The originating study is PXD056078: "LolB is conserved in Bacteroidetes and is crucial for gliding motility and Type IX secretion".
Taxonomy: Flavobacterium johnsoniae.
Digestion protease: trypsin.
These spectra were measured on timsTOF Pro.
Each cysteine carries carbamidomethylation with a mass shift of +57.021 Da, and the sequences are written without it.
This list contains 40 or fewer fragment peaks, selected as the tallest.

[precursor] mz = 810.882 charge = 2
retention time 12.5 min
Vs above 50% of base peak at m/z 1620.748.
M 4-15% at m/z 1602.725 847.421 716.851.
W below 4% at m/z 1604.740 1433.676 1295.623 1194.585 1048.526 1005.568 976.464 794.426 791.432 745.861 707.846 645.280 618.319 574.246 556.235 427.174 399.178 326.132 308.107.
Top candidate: MGHTFAETQDEAKR
Match confidence: 0.99
Runners-up: n/a
Chemical formula: C67H105N21O24S
Calculated mass: 1619.7362 Da
Bond coverage: 7 of 13
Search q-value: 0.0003
From protein: Chaperone protein DnaK (dnaK, A5FGL1)
Annotation:
326.13: b3
399.18: a4
427.17: b4
556.24: b5-H2O
574.25: b5
618.32: y5
645.28: b6
707.85: y12-H2O++
716.85: y12++
847.42: y7
976.46: y8
1194.59: y10
1295.62: y11
1620.75: precursor